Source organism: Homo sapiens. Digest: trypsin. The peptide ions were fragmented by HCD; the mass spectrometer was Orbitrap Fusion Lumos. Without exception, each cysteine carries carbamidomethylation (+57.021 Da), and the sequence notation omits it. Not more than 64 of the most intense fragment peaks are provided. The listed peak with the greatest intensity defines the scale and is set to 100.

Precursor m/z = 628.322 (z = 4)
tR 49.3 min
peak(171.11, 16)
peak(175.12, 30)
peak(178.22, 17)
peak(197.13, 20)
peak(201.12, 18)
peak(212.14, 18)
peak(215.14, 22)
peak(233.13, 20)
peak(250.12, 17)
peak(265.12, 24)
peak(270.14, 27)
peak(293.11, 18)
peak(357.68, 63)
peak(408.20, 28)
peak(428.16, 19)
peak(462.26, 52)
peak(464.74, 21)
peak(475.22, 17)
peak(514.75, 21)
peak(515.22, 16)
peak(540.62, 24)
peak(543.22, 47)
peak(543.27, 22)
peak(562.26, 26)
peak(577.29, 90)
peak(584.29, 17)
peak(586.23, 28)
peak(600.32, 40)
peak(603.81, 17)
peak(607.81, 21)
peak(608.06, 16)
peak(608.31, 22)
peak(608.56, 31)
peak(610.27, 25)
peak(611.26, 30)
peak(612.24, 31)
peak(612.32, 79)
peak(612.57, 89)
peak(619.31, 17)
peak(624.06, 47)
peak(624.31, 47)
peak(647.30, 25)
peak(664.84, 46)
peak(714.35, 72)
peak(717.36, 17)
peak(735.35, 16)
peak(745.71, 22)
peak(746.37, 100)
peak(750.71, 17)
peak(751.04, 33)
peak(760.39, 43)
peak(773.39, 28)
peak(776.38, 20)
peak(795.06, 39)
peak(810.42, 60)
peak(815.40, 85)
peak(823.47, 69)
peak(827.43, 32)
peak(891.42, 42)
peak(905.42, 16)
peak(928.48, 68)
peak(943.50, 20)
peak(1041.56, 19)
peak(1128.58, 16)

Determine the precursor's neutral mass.
2509.259 Da, from (m/z − 1.00728) × 4.

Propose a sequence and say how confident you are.
KM[Oxidation]LEEIMKYEASILTHDSSIR (confidence 99%)

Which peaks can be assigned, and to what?
175.12 = y1; 197.13 = int(LT-H2O); 201.12 = int(SI); 212.14 = b2-CH4SO; 215.14 = int(LT); 265.12 = int(YE-CO); 293.11 = int(YE); 357.68 = y6^2+; 408.20 = y7^2+; 462.26 = y4; 464.74 = y8^2+; 540.62 = y14^3+; 577.29 = y5; 584.29 = y15^3+; 600.32 = y11^2+; 612.32 = prec-CH4SO^4+; 612.57 = prec-CH4SO^4+ isotope; 624.06 = prec-NH3^4+; 624.31 = prec-NH3^4+ isotope; 647.30 = b5; 664.84 = y12^2+; 714.35 = y6; 735.35 = b12^2+; 745.71 = y19^3+; 746.37 = y13^2+; 760.39 = b6; 810.42 = y14^2+; 815.40 = y7; 827.43 = b7-CH4SO; 891.42 = b7; 928.48 = y8; 1041.56 = y9; 1128.58 = y10

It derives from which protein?
Fibrinogen gamma chain (FGG, P02679), residues 114 to 134.

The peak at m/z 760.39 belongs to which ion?
The peak at m/z 760.39 is assigned to b6, which represents the first 6 residues (KMLEEI), charge 1+.

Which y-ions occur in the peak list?
y1, y4, y5, y6, y7, y8, y9, y10, y11, y12, y13, y14, y15 and y19.

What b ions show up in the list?
b5, b6, b7 and b12.